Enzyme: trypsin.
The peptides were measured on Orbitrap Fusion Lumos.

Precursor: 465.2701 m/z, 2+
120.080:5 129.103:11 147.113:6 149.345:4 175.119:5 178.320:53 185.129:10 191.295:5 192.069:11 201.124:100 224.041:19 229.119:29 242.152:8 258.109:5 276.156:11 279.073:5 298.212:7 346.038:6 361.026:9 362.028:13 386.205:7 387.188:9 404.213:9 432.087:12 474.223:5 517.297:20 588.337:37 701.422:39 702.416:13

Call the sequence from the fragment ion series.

Neutral mass 928.526 Da (precursor m/z 465.2701, 2+).

y series | from C-terminus | start H2O + H+ (19.018):
y1 147.113: +128.095 = K
y2 276.156: +129.043 = E
y3 404.213: +128.057 = Q
y4 517.297: +113.084 = L/I
y5 588.337: +71.040 = A
y6 701.422: +113.085 = L/I
Delta mass, final y ion to intact peptide (MH+): 228.11 = a gap that fits D + L/I, or E + V, or M + P (order open)

That gives [228.11]LALQEK; these steps do not settle the rest. Mass does not tell L from I, so L stands for either.

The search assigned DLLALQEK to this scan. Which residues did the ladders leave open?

The gap of 228.11 is DL, calculated 228.111.
Calculated mass 928.523 Da; observed 928.526 Da.

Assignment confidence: 99%
Annotated peaks: 201.12 a2 | 701.42 y6 | 588.34 y5 | 229.12 b2 | 517.30 y4 | 129.10 y1-H2O | 276.16 y2 | 185.13 internal LA | 404.21 y3 | 387.19 y3-NH3 | 242.15 internal LQ | 386.21 y3-H2O | 298.21 internal LLA | 147.11 y1 | 258.11 internal QE